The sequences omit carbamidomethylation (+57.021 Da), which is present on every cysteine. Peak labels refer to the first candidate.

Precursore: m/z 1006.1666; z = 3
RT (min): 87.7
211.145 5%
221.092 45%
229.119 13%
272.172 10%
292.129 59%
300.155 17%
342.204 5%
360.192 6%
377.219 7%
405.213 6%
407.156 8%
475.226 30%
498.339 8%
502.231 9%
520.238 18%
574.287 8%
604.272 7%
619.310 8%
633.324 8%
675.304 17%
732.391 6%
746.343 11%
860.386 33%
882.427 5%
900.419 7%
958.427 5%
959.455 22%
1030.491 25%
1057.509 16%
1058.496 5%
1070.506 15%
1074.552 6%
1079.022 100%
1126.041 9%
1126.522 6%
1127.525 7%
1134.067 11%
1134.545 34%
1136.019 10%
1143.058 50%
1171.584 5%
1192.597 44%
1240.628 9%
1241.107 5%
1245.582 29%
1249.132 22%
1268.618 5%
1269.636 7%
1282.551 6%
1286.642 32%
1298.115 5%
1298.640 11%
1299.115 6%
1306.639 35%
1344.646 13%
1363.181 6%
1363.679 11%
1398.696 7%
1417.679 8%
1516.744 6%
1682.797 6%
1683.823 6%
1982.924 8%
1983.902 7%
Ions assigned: nothing assigned
Interpretation: unidentified
Neutral mass: 3015.478 Da

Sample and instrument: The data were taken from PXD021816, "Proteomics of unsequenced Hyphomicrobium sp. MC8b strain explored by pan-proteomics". Sample: Hyphomicrobium sp. MC8b. Cell pellets lysed in LDS buffer with bead beating; short SDS-PAGE, single gel band in-gel trypsin digestion; nanoLC C18 90-min gradient on Q Exactive HF, Top20 data-dependent HCD, label-free quantification. Experimental condition: strain: MC8b; material: cells; medium: mineral minimal medium; time: exponential phase; genome: PRJEB40967. Digest: trypsin. Acquisition was done on Q Exactive HF.